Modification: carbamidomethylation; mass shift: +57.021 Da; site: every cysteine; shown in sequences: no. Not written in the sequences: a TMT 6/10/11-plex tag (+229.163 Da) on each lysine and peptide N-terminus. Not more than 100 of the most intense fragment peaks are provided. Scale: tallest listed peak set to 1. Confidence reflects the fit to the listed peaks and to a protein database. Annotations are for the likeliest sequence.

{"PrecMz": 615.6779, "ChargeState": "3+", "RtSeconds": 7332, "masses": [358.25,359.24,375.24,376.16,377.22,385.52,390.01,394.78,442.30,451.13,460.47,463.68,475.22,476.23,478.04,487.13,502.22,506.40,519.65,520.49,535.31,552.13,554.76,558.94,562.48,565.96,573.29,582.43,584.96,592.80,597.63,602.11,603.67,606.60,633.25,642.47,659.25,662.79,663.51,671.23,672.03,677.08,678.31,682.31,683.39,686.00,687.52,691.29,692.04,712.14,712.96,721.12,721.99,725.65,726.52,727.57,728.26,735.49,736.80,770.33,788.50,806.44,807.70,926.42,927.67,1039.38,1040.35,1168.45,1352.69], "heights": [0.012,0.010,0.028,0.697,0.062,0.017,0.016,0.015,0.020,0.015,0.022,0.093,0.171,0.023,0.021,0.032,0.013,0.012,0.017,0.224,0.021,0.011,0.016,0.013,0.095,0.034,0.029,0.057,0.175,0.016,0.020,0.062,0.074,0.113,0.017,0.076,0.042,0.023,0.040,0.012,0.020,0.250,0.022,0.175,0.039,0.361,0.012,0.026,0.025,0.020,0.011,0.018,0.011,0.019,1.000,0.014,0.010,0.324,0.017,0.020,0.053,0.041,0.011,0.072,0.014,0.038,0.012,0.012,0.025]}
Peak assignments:
mz,ion
376.16,y1+ +K
475.22,y2+ +V
562.48,y3+ +S
806.44,y5+ +ED
460.47,y6++ +L
582.43,y8++ +PF
691.29,y10++ +AF
535.31,b3+ +SFA
682.31,b4+ +F
926.42,b6+ +PF
463.68,b6++
1039.38,b7+ +L
520.49,b7++
584.96,b8++ +E
642.47,b9++ +D
686.00,b10++ +S
735.49,b11++ +V
659.25,y4-H2O+
573.29,y8-H2O++
726.52,b11-H2O++
677.08,y4+ or b10-H2O++
377.22,y1+ M+1
476.23,y2+ M+1
683.39,b4+ M+1
1040.35,b7+ M+1
Rank 1: SFAFPFLEDSVK
Assignment confidence: almost certain
PTMs: only the fixed ones; Calculated mass: 1844.0126 Da; Mass error: -0.4 ppm; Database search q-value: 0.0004; Taxon: Mus musculus; Termini: one end was not made by the enzyme

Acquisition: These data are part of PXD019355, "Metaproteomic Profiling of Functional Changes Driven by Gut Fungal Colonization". The sample is from Mus musculus. Sample conditions: material: jejunal tissue. The digest was prepared with trypsin. Instrument: Orbitrap Fusion Lumos, CID. Fragment m/z values are accurate only to about 0.5.